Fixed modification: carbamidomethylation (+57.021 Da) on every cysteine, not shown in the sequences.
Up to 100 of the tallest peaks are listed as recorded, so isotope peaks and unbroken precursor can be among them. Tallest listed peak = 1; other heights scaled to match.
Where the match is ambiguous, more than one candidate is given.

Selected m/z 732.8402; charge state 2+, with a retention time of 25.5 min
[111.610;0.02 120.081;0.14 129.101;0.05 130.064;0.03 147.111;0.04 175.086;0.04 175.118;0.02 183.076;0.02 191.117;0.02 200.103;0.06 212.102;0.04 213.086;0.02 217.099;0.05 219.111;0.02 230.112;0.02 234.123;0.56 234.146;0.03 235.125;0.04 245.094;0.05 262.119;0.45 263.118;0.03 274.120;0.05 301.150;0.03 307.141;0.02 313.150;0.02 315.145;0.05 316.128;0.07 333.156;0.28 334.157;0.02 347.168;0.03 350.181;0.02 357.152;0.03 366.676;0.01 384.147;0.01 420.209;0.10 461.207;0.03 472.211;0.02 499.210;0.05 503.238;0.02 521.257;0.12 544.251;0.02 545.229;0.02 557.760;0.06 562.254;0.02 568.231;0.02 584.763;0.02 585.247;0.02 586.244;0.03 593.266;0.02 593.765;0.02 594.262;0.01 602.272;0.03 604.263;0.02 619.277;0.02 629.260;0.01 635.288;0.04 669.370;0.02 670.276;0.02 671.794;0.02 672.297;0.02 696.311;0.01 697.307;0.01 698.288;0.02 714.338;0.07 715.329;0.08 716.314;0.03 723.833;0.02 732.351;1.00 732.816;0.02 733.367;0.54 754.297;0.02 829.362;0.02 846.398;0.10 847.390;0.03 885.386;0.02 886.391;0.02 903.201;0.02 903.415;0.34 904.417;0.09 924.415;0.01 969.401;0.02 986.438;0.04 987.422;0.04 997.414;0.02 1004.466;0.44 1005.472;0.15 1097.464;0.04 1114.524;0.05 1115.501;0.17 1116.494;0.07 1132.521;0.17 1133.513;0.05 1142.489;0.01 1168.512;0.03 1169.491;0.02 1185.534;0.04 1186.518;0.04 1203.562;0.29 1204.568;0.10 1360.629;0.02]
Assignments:
| m/z | ion |
|---|---|
| 147.111 | y1 +K |
| 234.146 | y2 +S |
| 420.209 | y4 +GE |
| 521.257 | y5 +T |
| 635.288 | y6 +N |
| 366.676 | y7^2 +P |
| 846.398 | y8 +N |
| 903.415 | y9 +G |
| 1004.466 | y10 +T |
| 1132.521 | y11 +Q |
| 1203.562 | y12 +A |
| 602.272 | y12^2 |
| 262.119 | b2 +NF |
| 333.156 | b3 +A |
| 461.207 | b4 +Q |
| 562.254 | b5 +T |
| 619.277 | b6 +G |
| 129.101 | y1-H2O |
| 503.238 | y5-H2O |
| 714.338 | y7-H2O |
| 829.362 | y8-NH3 |
| 886.391 | y9-NH3 |
| 986.438 | y10-H2O |
| 987.422 | y10-NH3 |
| 1114.524 | y11-H2O |
| 1115.501 | y11-NH3 |
| 557.760 | y11-H2O^2 |
| 1185.534 | y12-H2O |
| 1186.518 | y12-NH3 |
| 593.266 | y12-H2O^2 |
| 245.094 | b2-NH3 |
| 315.145 | b3-H2O |
| 316.128 | b3-NH3 |
| 544.251 | b5-H2O |
| 545.229 | b5-NH3 |
| 715.329 | b7-H2O |
| 716.314 | b7-NH3 |
| 234.123 | a2 |
| 723.833 | precursor-H2O^2 |
| 191.117 | internal FA-CO |
| 200.103 | internal AQ |
| 212.102 | internal NP |
| 219.111 | internal FA |
| 230.112 | internal QT |
| 301.150 | internal AQT |
| 313.150 | internal PNT |
| 347.168 | internal FAQ |
| 586.244 | internal PNTGES |
| 120.081 | Imm-F |
| 235.125 | a2 M+1 |
| 334.157 | b3 M+1 |
| 593.765 | y12-H2O^2 M+1 |
| 594.262 | y12-H2O^2 M+2 |
| 904.417 | y9 M+1 |
| 1005.472 | y10 M+1 |
| 1204.568 | y12 M+1 |
Suggested sequence: NFAQTGNPNTGESK [0.99]
Molecular formula: C60H93N19O24; Error: +1.2 ppm; Share of listed intensity explained: 65%; Protein's organism: Danio rerio

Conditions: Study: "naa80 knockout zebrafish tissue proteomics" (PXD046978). Origin (species): Danio rerio. Conditions of this sample: material: gut; genotype: wild type. Digestion: trypsin. Spectra were acquired by HCD fragmentation; the instrument was Orbitrap Exploris 480.